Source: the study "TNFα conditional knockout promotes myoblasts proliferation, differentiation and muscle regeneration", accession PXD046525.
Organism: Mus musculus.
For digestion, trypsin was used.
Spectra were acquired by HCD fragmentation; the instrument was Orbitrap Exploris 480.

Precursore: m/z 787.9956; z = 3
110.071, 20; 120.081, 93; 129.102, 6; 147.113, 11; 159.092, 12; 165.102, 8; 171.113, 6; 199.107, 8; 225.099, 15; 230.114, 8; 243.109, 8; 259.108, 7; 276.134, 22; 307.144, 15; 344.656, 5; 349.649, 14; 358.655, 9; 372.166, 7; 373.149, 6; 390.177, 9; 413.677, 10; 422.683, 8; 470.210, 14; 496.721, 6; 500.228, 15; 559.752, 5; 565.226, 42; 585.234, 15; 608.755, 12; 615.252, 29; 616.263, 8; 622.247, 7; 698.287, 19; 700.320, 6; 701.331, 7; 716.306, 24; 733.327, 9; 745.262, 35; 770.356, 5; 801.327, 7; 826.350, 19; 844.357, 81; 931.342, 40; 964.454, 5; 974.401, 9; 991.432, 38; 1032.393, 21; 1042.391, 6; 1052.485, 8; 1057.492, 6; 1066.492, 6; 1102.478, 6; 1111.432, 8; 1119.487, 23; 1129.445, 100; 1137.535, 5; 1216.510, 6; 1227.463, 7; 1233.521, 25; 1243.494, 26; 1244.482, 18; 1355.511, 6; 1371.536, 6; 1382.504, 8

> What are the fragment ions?
110.07 = immonium H, 120.08 = immonium F, 129.10 = y1-H2O, 147.11 = y1, 159.09 = immonium W, 171.11 = int. PT-CO, 199.11 = int. PT, 225.10 = b2, 230.11 = int. TQ, 243.11 = int. QN, 276.13 = int. FQ, 307.14 = y2, 349.65 = b6-H2O++, 358.66 = b6++, 372.17 = b3, 390.18 = int. FQN, 413.68 = b7-H2O++, 422.68 = b7++, 470.21 = y3, 500.23 = b4, 565.23 = y8++, 585.23 = y4, 608.76 = b10-NH3++, 615.25 = b5, 622.25 = y9++, 698.29 = b6-H2O, 716.31 = b6, 745.26 = y5, 826.35 = b7-H2O, 844.36 = b7, 931.34 = y6, 974.40 = b8-NH3, 991.43 = b8, 1032.39 = y7, 1102.48 = b9-NH3, 1111.43 = y8-H2O, 1119.49 = b9, 1129.45 = y8, 1216.51 = b10-NH3, 1233.52 = b10, 1243.49 = y9, 1371.54 = y10

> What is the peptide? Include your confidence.
HSFQDTQFQNPTWC(cam)DYC(cam)K [almost certain]

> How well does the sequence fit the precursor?
The calculated m/z comes out at 787.9932, for an error of +3.0 ppm.